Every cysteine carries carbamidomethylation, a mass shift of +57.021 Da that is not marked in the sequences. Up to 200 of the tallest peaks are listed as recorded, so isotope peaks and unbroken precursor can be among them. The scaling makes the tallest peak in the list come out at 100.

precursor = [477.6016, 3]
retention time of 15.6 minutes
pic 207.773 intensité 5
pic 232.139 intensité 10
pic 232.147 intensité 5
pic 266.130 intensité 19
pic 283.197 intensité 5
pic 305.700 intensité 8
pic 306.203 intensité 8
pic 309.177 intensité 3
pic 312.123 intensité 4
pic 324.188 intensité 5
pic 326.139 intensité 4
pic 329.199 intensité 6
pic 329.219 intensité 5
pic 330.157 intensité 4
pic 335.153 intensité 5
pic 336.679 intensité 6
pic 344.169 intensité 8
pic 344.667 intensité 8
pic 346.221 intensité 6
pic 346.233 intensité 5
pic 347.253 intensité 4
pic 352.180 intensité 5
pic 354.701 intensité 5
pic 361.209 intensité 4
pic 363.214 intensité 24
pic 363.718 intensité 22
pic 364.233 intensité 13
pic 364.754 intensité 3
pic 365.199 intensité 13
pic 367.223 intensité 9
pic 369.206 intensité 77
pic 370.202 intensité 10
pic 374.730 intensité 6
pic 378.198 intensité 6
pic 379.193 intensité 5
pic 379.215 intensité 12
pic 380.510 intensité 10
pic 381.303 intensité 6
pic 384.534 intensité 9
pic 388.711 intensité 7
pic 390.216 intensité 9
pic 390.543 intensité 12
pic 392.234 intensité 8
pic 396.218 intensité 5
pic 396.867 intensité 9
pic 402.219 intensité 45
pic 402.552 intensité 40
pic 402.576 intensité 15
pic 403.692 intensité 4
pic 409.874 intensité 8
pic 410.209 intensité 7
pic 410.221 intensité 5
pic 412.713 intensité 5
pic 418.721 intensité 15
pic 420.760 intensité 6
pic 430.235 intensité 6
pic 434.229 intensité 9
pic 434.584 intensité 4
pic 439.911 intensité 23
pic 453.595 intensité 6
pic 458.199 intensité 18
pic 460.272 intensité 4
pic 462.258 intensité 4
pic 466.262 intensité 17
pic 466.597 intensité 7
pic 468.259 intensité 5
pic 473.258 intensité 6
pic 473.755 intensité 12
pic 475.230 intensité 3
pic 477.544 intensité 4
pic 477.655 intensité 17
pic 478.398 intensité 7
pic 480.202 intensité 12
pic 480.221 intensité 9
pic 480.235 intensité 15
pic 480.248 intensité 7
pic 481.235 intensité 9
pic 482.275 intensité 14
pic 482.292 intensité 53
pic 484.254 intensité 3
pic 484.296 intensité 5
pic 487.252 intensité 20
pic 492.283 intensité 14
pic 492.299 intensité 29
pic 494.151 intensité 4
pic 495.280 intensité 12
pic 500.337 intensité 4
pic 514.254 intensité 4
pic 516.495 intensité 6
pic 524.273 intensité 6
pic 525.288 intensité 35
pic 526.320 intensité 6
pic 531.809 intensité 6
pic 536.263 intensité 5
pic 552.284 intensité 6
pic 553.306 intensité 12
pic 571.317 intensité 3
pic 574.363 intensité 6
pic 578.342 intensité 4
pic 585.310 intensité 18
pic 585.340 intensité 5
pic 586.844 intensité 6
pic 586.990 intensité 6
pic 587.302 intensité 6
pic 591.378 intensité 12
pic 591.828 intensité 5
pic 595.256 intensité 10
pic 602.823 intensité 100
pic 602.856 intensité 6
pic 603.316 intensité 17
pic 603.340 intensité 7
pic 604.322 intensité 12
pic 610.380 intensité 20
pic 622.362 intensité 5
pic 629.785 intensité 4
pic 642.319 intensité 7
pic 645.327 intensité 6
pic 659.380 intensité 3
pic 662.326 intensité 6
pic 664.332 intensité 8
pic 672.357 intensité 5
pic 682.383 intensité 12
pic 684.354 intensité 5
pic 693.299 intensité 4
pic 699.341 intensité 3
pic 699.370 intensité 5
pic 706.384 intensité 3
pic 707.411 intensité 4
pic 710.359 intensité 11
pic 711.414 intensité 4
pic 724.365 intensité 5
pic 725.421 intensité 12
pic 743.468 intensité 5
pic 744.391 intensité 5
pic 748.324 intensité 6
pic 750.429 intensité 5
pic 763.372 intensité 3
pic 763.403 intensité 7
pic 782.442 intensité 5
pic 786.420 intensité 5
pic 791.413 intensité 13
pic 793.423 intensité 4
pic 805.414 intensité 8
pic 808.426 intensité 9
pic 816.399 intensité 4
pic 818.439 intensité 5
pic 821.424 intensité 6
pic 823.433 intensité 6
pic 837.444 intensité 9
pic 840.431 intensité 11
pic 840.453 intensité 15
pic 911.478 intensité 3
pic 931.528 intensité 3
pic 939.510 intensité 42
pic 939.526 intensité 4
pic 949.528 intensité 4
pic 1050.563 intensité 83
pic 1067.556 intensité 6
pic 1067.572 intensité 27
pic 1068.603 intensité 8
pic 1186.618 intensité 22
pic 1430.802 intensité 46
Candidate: LIHQVDDKIHGR
Estimated confidence: high, 99%
Calculated monoisotopic mass: 1429.7790 Da
Bond coverage: 10 of 11
Interpreted peaks: {"232.139": "y2", "305.700": "y5++", "346.221": "b3-H2O", "352.180": "y3-NH3", "354.701": "y6-NH3++", "363.214": "y6++", "363.718": "y6++ M+1", "364.233": "b3", "365.199": "HQV internal", "369.206": "y3", "379.215": "IHQ internal", "439.911": "y11+++", "466.262": "b8-H2O++", "480.221": "HQVD internal", "482.292": "y4", "492.299": "b4", "525.288": "y9-H2O++", "531.809": "b9++", "591.378": "b5", "591.828": "b10-NH3++", "602.823": "y10++", "610.380": "y5", "706.384": "b6", "707.411": "y6-H2O", "725.421": "y6", "821.424": "b7", "840.431": "y7", "931.528": "b8-H2O", "939.510": "y8", "949.528": "b8", "1050.563": "y9-NH3", "1067.556": "y9", "1186.618": "y10-H2O", "1430.802": "precursor"}

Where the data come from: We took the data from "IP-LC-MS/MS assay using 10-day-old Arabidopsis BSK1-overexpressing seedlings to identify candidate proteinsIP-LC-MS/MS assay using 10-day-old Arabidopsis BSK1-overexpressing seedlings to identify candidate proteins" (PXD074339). Sample from Arabidopsis thaliana. Recorded for this sample: material: seedlings; time: 10 days; extract: anti-GFP immunoprecipitation. Digestion of the proteins employed trypsin. Instrument used: timsTOF Pro. Fragmentation used: CID.